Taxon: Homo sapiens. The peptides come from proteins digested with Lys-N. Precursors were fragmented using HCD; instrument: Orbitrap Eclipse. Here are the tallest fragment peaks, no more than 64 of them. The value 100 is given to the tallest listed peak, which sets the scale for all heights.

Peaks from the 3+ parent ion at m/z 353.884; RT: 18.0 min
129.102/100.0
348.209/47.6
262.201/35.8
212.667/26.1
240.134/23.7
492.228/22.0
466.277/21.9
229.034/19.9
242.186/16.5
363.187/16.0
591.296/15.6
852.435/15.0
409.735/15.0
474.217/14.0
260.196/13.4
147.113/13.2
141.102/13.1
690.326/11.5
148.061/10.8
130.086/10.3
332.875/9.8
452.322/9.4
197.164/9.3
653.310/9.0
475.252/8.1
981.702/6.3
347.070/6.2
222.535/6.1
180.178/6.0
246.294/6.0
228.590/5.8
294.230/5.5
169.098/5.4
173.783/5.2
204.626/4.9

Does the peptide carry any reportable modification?
No modifications to list.

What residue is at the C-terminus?
Glutamate, written E.

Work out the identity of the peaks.
y1 = 148.06; b2 = 242.19; p-NH3+++ = 348.21; y3 = 363.19; y7++ = 409.74; b4-NH3 = 452.32; y8++ = 466.28; y4-H2O = 474.22; y4 = 492.23; y5 = 591.30

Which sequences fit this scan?
KIKVVEKSE (prob. 99%)

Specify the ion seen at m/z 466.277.
The ion y8++ gives the peak at m/z 466.277; it corresponds to the last 8 residues (IKVVEKSE), charge 2+.

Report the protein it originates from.
Neurofilament heavy polypeptide (NEFH, P12036), residues 443 to 451.

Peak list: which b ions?
b2.